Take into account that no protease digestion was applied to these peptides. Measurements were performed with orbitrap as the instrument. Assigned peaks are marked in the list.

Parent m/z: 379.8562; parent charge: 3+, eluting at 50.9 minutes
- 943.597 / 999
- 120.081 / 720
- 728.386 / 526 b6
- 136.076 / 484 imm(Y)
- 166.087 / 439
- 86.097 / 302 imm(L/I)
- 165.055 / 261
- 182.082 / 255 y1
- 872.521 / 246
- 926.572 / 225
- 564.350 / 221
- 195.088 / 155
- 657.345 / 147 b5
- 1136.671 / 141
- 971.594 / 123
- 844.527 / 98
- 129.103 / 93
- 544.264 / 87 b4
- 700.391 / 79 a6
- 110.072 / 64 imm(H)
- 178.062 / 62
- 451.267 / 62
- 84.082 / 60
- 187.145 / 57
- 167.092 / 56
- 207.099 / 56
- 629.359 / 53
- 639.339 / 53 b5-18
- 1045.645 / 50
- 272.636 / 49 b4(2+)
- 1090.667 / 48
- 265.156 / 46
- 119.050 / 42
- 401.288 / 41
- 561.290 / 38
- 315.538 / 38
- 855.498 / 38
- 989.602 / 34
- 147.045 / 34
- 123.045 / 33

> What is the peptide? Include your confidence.
1. RYHSLAPMY (confidence 99%)

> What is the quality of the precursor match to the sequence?
Referenced to the computed m/z of 379.8552, the error is +2.7 ppm.

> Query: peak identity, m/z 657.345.
At m/z 657.345: b5, corresponding to the first 5 residues (RYHSL), charge 1+.